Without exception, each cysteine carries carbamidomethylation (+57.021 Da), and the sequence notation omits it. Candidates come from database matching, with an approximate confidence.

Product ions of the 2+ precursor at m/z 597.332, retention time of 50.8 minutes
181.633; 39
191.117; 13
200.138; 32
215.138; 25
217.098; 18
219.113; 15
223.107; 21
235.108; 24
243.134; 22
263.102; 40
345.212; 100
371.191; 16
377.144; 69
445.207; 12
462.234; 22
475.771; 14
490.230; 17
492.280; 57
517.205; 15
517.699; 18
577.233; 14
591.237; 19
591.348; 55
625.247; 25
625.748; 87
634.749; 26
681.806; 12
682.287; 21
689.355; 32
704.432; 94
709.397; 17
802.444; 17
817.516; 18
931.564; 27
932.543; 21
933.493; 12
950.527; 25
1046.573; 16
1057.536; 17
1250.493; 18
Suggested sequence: FDNIIVFPTK (confidence 0.99)
Monoisotopic mass: 1192.6492 Da
Organism: Saccharomyces cerevisiae
Measured neutral mass: 1192.649 Da
Cleavage: one end was not made by the enzyme
Order not fixed by the main ion series: F1-D2, P8-K10
Identified fragments: 345.212 (y3) | 704.432 (y6) | 377.144 (b3) | 492.280 (y4) | 591.348 (y5) | 263.102 (b2) | 931.564 (y8) | 235.108 (a2) | 462.234 (a4) | 817.516 (y7) | 490.230 (b4)

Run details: Sample organism: Saccharomyces cerevisiae. The study asks which proteins, especially retromer cargoes, accumulate in the vacuole when the retromer subunit Vps35 is missing. Vacuoles were isolated from wild-type and vps35 deletion budding yeast grown to stationary phase and compared by label-free proteomics. Sample details: strain: BY4741; material: isolated vacuoles; genotype: wild type; time: stationary phase. The proteins had been digested by trypsin. The instrument in this experiment was Orbitrap Eclipse; ions were fragmented by HCD.